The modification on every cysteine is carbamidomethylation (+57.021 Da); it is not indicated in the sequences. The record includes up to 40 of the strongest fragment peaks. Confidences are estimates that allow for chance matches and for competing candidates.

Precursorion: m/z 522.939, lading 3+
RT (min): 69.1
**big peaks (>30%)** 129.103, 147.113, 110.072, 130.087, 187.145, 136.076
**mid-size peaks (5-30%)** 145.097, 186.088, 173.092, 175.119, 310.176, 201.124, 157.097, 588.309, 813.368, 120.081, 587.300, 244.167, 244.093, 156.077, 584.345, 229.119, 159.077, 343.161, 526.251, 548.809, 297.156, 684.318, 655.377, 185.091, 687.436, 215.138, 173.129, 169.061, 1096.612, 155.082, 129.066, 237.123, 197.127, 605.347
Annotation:
| m/z | ion |
|---|---|
| 147.113 | y1 +K |
| 310.176 | y2 +Y |
| 526.251 | y4 +SE |
| 684.318 | y6 +SA |
| 813.368 | y7 +E |
| 584.345 | b5 |
| 655.377 | b6 +A |
| 129.103 | y1-H2O |
| 130.087 | y1-NH3 |
| 343.161 | internal VQD |
| 136.076 | imm Y |
Candidate: KLVQDAVESASEYK (99%)
Formula: C68H111N17O25; Monoisotopic mass: 1565.7937 Da; Matched intensity: 39%; Backbone bonds with an ion: 7 of 13; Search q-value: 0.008; Source protein: Reticulon-like protein (ret-1, G5EDI2); Residues: 2839-2852; Species: Caenorhabditis elegans; Neutral mass: 1565.795 Da; Stretches of unproven order: K1-D5, S9-A10, S11-E12

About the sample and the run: The study's record names Caenorhabditis elegans and Homo sapiens. Enzymatic digestion was performed using trypsin. Setup: Q Exactive HF, HCD.